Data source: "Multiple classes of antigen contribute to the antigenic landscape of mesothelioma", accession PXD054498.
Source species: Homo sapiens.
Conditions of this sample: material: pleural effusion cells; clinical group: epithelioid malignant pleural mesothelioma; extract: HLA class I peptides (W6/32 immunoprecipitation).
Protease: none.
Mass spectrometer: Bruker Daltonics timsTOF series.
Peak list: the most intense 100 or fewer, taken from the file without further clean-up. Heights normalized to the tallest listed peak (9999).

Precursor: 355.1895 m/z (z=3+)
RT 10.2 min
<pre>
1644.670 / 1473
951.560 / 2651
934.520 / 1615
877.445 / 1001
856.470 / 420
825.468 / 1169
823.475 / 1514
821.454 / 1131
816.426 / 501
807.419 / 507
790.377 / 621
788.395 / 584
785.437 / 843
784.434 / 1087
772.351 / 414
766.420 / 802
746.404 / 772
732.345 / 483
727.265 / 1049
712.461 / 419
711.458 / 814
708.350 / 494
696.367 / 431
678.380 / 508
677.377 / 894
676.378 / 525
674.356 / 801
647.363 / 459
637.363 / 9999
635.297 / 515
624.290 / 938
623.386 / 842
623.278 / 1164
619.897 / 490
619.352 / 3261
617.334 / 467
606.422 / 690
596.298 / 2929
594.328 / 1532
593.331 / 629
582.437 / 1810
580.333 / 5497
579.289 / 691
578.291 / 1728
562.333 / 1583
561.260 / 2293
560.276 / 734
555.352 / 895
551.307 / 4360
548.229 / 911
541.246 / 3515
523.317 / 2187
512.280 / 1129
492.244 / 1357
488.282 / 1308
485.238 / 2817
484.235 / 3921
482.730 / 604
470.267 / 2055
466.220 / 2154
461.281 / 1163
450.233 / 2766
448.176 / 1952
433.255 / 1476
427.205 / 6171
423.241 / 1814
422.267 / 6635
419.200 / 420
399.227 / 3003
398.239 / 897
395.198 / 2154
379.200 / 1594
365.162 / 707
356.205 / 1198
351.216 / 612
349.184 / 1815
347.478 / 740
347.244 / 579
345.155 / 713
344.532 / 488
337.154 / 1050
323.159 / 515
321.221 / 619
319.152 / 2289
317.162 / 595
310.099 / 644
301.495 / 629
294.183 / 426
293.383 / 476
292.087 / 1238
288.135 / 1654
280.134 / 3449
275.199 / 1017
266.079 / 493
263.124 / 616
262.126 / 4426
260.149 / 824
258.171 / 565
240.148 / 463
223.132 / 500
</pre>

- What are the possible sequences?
  HAAFGGTFKK
Confidence in the match: 0.99
Competing matches: n/a

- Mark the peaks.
  637.363 [y6] | 422.267 [y3] | 427.205 [b4] | 580.333 [y5] | 262.126 [b3-H2O] | 484.235 [b5] | 541.246 [b6] | 280.134 [b3] | 619.352 [y6-H2O] | 450.233 [b9-H2O(2+)] | 523.317 [y4] | 395.198 [b8(2+)] | 466.220 [b5-H2O] | 349.184 [p-H2O(3+)] | 562.333 [y5-H2O] | 784.434 [y7] | 275.199 [y2] | 624.290 [b7-H2O] | 785.437 [y7 13C] | 766.420 [y7-H2O] | 258.171 [y2-NH3]

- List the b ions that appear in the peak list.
  b3, b4, b5, b6 and b8.

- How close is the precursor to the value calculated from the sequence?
  Calculated m/z: 355.1943; error: -13.5 ppm.

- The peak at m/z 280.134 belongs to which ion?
  It is b3 at m/z 280.134: the first 3 residues (HAA), charge 1+.